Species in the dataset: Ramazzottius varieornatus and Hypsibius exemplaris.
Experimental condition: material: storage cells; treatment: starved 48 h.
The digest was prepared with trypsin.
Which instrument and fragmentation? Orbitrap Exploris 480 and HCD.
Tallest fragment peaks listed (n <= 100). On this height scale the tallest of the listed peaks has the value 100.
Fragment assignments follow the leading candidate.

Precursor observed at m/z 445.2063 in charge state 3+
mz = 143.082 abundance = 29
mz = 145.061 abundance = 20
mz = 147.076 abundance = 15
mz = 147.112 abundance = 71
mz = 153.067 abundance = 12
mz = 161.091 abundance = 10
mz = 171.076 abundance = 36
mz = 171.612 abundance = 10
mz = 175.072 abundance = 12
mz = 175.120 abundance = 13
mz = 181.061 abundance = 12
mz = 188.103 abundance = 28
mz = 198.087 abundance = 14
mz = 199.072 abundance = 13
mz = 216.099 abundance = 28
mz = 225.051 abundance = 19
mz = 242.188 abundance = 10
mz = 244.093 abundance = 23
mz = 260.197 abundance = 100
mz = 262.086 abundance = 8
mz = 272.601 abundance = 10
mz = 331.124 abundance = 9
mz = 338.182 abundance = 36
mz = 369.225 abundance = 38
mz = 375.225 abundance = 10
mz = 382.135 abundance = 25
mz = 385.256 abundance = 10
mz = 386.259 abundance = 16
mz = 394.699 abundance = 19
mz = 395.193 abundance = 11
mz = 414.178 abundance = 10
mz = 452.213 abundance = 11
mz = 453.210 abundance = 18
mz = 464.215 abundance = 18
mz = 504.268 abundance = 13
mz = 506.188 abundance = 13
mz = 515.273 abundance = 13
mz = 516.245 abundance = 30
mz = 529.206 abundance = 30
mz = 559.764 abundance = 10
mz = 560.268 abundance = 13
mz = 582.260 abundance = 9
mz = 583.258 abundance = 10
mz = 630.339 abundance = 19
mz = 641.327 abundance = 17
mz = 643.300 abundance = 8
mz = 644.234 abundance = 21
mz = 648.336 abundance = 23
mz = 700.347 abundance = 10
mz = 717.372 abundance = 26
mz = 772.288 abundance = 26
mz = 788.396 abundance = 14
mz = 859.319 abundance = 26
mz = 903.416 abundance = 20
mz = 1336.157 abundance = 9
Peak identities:
mz,ion
147.11,y1 +K
260.20,y2 +L
375.23,y3 +D
504.27,y4 +E
641.33,y5 +H
788.40,y6 +F
394.70,y6^2+
903.42,y7 +D
452.21,y7^2+
516.25,y9^2+ +GA
559.76,y10^2+ +S
216.10,b2 +NT
242.19,y2-18
198.09,b2-18
199.07,b2-17
188.10,a2
244.09,GAD internal
331.12,SGAD internal
382.14,HED internal
414.18,FHE internal
529.21,DFHE internal
560.27,y10^2+ isotope
Best match: NTSGADFHEDLK
ID confidence: 99%
Modifications: none
Mass error: +1.8 ppm
Organism: Ramazzottius varieornatus
Order taken from the database: N1-T2, G4-A5